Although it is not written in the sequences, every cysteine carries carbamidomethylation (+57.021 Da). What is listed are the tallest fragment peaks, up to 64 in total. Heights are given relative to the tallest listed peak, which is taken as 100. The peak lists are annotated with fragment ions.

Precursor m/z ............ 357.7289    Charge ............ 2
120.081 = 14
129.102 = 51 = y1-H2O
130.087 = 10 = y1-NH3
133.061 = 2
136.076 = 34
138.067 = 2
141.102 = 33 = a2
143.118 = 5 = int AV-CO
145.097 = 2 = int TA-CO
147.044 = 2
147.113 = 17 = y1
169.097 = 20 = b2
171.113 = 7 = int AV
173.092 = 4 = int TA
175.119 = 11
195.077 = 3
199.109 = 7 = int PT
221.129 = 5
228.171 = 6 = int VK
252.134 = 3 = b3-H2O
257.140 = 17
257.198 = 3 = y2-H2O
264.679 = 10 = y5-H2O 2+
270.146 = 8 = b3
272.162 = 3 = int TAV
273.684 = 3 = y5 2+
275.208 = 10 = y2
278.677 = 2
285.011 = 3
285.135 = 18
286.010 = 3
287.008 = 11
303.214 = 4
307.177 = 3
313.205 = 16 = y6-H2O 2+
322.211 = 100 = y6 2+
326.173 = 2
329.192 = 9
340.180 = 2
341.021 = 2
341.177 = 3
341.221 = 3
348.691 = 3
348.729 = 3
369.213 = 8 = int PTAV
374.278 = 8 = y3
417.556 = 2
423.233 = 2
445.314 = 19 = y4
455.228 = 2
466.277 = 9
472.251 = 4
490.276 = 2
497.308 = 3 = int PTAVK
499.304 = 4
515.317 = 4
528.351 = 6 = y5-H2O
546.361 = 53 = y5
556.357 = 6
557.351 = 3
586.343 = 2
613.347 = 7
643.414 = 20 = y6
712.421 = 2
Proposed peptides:
  APTAVKK, probability 99%
Formula: C32H59N9O9
Monoisotopic mass: 713.4436 Da
Bonds covered: 6 of 6
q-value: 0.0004
Stretches of unproven order: none

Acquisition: Organism: Dicentrarchus labrax. Sample conditions: material: blood serum. Digestion was done with trypsin. Acquisition instrument: Orbitrap Exploris 480.